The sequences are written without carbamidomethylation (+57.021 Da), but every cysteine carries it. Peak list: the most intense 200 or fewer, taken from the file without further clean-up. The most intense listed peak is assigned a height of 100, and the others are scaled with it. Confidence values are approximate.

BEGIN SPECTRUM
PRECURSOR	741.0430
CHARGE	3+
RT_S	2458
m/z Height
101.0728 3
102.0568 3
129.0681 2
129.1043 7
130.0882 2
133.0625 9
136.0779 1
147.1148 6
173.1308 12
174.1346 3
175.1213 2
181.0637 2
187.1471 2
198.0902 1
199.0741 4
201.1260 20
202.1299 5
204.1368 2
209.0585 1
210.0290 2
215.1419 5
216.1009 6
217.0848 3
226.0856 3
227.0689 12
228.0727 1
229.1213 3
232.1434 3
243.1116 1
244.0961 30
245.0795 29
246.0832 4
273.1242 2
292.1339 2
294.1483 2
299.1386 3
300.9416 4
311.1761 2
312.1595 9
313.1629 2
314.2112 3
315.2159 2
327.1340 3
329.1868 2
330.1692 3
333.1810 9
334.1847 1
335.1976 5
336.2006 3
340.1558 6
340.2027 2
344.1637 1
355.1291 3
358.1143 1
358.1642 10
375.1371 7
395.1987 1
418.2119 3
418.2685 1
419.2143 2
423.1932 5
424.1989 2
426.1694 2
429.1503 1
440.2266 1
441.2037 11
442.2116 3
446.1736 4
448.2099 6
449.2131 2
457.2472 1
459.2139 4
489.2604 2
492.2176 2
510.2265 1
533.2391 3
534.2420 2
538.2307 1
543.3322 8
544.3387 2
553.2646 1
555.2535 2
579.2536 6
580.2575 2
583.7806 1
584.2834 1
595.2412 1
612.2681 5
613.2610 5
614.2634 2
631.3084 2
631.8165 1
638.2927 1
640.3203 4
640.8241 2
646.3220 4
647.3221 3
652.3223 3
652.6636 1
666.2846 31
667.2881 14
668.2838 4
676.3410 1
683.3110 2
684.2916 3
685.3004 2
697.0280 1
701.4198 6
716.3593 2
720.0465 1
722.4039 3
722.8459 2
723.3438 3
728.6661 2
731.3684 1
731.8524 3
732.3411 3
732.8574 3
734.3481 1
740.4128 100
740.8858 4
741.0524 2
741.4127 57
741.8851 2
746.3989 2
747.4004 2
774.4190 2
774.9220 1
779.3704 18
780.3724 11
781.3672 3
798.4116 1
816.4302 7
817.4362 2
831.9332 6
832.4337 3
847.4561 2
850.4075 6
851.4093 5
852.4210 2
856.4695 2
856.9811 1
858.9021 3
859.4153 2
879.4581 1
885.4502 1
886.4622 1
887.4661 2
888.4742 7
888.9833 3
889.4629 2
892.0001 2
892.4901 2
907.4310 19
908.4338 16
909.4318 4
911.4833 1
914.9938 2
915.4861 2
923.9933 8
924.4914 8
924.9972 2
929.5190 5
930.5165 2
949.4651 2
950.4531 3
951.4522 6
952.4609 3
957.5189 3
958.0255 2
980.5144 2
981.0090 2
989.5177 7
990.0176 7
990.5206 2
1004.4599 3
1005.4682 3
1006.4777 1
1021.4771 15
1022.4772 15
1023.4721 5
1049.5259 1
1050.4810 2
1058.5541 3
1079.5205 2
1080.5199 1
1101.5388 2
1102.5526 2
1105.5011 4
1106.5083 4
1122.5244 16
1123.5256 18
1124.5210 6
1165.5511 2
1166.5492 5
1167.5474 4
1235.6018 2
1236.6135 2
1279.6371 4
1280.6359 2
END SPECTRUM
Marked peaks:
m/z 147.1148: y1
m/z 204.1368: y2
m/z 543.3322: y5
m/z 816.4302: y8
m/z 929.5190: y9
m/z 1058.5541: y10
m/z 774.4190: y14 2+
m/z 831.9332: y15 2+
m/z 888.4742: y16 2+
m/z 923.9933: y17 2+
m/z 989.5177: y18 2+
m/z 244.0961: b2
m/z 375.1371: b3
m/z 446.1736: b4
m/z 1050.4810: b9
m/z 129.1043: y1-H2O
m/z 130.0882: y1-NH3
m/z 892.0001: y17-CH4SO 2+
m/z 914.9938: y17-H2O 2+
m/z 957.5189: y18-CH4SO 2+
m/z 980.5144: y18-H2O 2+
m/z 226.0856: b2-H2O
m/z 227.0689: b2-NH3
m/z 358.1143: b3-NH3
m/z 429.1503: b4-NH3
m/z 638.2927: b11-NH3 2+
m/z 216.1009: a2
m/z 1022.4772: a9
m/z 340.1558: internal ELD-H2O
m/z 340.2027: internal PNK
m/z 358.1642: internal ELD
m/z 492.2176: internal DKTM[Oxidation]
m/z 101.0728: Imm-Q
m/z 102.0568: Imm-E
m/z 228.0727: b2-NH3 13C
m/z 544.3387: y5 13C
m/z 774.9220: y14 2+ 13C
m/z 817.4362: y8 13C
m/z 832.4337: y15 2+ 13C
m/z 888.9833: y16 2+ 13C
m/z 924.4914: y17 2+ 13C
m/z 924.9972: y17 2+ 13C2
m/z 930.5165: y9 13C
m/z 958.0255: y18-CH4SO 2+ 13C
m/z 981.0090: y18-H2O 2+ 13C
m/z 990.0176: y18 2+ 13C
m/z 990.5206: y18 2+ 13C2
m/z 1023.4721: a9 13C
Peptide: DQMAIDKTM[Oxidation]IELDGTPNKGK, 99%
Formula: C92H157N25O34S2; Precursor error: +13.7 ppm; Intensity explained: 23%; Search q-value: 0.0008; Order not fixed by the main ion series: D1-Q2, K7-M9, D13-T15, P16-K18

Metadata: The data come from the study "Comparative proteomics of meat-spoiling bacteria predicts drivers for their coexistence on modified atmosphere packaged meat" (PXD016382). Conditions of this sample: material: bacterial cells; medium: meat simulation medium; time: exponential growth phase. The proteins underwent trypsin digestion. Data were collected with HCD fragmentation on Q Exactive HF-X.